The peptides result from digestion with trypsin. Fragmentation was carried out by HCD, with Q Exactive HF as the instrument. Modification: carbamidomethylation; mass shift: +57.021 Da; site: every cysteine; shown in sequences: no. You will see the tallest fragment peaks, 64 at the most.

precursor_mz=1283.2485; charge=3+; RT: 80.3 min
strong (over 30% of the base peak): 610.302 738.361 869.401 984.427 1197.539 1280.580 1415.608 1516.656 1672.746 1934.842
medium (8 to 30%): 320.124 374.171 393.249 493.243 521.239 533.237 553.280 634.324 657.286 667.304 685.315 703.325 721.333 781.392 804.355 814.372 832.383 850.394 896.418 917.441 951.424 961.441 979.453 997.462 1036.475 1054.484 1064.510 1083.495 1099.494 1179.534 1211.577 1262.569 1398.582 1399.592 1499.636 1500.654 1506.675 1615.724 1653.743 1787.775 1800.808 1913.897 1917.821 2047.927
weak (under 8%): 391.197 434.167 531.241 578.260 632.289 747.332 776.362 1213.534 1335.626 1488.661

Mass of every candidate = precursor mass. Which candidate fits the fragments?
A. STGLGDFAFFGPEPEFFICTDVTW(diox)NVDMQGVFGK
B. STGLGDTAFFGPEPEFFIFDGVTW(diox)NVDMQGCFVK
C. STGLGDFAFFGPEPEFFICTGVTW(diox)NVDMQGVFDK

B

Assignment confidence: good
Identified fragments:
m/z 1516.656: y12
m/z 984.427: y8
m/z 610.302: y5
m/z 1197.539: y10
m/z 869.401: y7
m/z 1672.746: y14
m/z 1280.580: b13
m/z 1934.842: y16
m/z 738.361: y6
m/z 1415.608: y11
m/z 997.462: b10
m/z 1083.495: y9
m/z 1787.775: y15
m/z 1506.675: b15
m/z 850.394: b9
m/z 1653.743: b16
m/z 979.453: b10-H2O
m/z 374.171: internal PEF
m/z 393.249: y3
m/z 832.383: b9-H2O
m/z 1800.808: b17
m/z 320.124: internal TW(diox)
m/z 685.315: b8-H2O
m/z 634.324: internal PEFFI
m/z 521.239: internal PEFF
m/z 1179.534: y10-H2O
m/z 553.280: y4
m/z 703.325: b8
m/z 1399.592: y11-NH3 M+1
m/z 1054.484: b11
m/z 1398.582: y11-NH3
m/z 1036.475: b11-H2O
m/z 1913.897: b18
m/z 1262.569: b13-H2O
m/z 721.333: y6-NH3
m/z 1499.636: y12-NH3
m/z 1615.724: y13
m/z 533.237: internal VTW(diox)N
m/z 2047.927: y17
m/z 1917.821: y16-NH3
m/z 781.392: internal PEFFIF
m/z 434.167: internal TW(diox)N
m/z 632.289: b7
m/z 747.332: internal PEPEFF
m/z 1488.661: b15-H2O
m/z 531.241: b6